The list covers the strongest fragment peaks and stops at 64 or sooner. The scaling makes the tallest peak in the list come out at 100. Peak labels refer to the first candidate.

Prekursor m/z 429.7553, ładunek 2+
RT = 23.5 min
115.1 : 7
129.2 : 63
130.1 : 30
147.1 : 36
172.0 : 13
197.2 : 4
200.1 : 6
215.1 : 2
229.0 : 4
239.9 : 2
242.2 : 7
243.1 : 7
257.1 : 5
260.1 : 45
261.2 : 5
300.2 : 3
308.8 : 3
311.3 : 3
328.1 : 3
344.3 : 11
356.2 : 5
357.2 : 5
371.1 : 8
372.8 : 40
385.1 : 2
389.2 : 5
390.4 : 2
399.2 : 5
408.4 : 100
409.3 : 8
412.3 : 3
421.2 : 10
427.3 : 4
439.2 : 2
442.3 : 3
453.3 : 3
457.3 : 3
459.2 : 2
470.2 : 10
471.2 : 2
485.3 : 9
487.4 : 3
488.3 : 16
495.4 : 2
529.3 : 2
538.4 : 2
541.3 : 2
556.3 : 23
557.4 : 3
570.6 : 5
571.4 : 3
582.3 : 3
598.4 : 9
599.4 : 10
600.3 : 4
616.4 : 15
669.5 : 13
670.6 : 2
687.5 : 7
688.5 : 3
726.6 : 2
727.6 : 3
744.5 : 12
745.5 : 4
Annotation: 147.1 y1 +K | 260.1 y2 +L | 389.2 y3 +E | 488.3 y4 +V | 616.4 y5 +K | 344.3 y6 2+ +A | 744.5 y7 +G | 372.8 y7 2+ | 115.1 b1 +(+43.01)-A | 172.0 b2 +G | 243.1 b3 +A | 470.2 b5 +KV | 129.2 y1-H2O | 242.2 y2-H2O | 598.4 y5-H2O | 669.5 y6-H2O | 582.3 b6-NH3 | 215.1 a3 | 442.3 a5 | 599.4 y5-NH3 or b6 | 471.2 b5 isotope | 670.6 y6-H2O isotope | 745.5 y7 isotope
Top candidate: (+43.01)-AGAKVELK
How sure: highly likely
Runners-up: none found
Molecular formula: C37H67N11O12; Explained intensity: 53%; Backbone bonds with an ion: 7 of 7; Species: Methylorubrum extorquens; Measured neutral mass: 857.496 Da; Stretches of unproven order: none

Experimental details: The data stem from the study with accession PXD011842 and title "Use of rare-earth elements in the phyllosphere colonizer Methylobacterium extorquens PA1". The sample comes from Methylorubrum extorquens PA1. The protease here was trypsin. Precursors were fragmented using HCD; instrument: Orbitrap Fusion. Fragment m/z values are accurate only to about 0.5.